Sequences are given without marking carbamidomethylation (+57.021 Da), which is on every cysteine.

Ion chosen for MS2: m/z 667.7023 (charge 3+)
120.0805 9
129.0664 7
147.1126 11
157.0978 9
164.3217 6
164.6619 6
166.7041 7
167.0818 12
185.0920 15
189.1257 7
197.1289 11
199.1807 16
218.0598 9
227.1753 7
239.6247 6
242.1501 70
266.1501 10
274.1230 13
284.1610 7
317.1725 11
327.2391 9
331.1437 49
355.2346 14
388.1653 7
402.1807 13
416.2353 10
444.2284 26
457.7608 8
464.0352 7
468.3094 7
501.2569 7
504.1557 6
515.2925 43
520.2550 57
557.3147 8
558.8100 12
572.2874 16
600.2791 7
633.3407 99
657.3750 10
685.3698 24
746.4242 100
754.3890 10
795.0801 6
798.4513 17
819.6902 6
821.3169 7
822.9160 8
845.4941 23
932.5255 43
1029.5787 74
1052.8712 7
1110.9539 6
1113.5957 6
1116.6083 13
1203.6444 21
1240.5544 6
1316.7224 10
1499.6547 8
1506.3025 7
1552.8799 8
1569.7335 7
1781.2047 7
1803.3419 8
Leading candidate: GAIICGLLSSPSVLLCNVK, 99%
Modifications: only the fixed ones
Elemental formula: C87H153N23O26S2
Monoisotopic mass: 2000.0799 Da
Bonds covered: 14 of 18
Observed mass: 2000.085 Da
Residues the ladder does not order: G1-A2, C5-G6, C16-V18
Fragment annotation: 147.1126: y1, 520.2550: y4, 633.3407: y5, 317.1725: y5++, 746.4242: y6, 845.4941: y7, 932.5255: y8, 1029.5787: y9, 515.2925: y9++, 1116.6083: y10, 558.8100: y10++, 1203.6444: y11, 1316.7224: y12, 129.0664: b2, 242.1501: b3, 355.2346: b4, 572.2874: b6, 685.3698: b7, 798.4513: b8, 457.7608: y8-H2O++, 327.2391: a4, 657.3750: a7, 157.0978: int(SP-CO), 167.0818: int(SP-H2O), 185.0920: int(SP), 199.1807: int(II-CO), 218.0598: int(CG), 227.1753: int(II), 266.1501: int(PSV-H2O), 274.1230: int(IC), 284.1610: int(PSV), 331.1437: int(ICG), 388.1653: int(LCN), 444.2284: int(IICG)

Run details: The sample derives from Homo sapiens. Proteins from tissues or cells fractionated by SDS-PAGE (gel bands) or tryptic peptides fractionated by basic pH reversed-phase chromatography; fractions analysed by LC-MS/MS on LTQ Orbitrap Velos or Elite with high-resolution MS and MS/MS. Recorded for this sample: clinical group: histologically normal; time: adult; material: heart; extract: SDS-PAGE gel protein fractionation; method: gel fractionation, LTQ Orbitrap Velos; fraction: 13. Fragmentation was done with HCD.